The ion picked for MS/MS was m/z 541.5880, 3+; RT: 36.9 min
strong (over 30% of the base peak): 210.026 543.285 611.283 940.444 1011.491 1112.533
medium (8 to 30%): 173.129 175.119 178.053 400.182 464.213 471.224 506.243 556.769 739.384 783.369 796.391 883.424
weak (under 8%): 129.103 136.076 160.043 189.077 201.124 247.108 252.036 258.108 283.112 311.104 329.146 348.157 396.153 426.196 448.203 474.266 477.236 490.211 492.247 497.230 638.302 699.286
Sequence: SIM[Oxidation]YTAGSGKFSSDR
Assignment confidence: 0.99
PTMs: oxidation on M3; Error: +1.0 ppm; Matched intensity: 67%; Cleavages seen: 11 of 14; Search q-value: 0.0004; Taxon: Chlamydomonas reinhardtii; Stretches of unproven order: S1-I2, S12-D14
What each peak is: 136.08 imm(Y), 173.13 a2, 175.12 y1, 201.12 b2, 283.11 internal M[Oxidation]Y-CO, 311.10 internal M[Oxidation]Y, 348.16 b3, 464.21 y4, 506.24 y10²⁺, 556.77 y11²⁺, 611.28 y5, 638.30 y12²⁺, 739.38 y6, 796.39 y7, 883.42 y8, 940.44 y9, 1011.49 y10, 1112.53 y11

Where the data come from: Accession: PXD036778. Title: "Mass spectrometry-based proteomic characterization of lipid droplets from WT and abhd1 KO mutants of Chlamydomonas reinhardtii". The sample comes from Chlamydomonas reinhardtii. Experimental condition: material: isolated lipid droplets; treatment: nitrogen starvation; genotype: wild type. Peptides were produced with trypsin as the protease. Instrument: Q Exactive HF.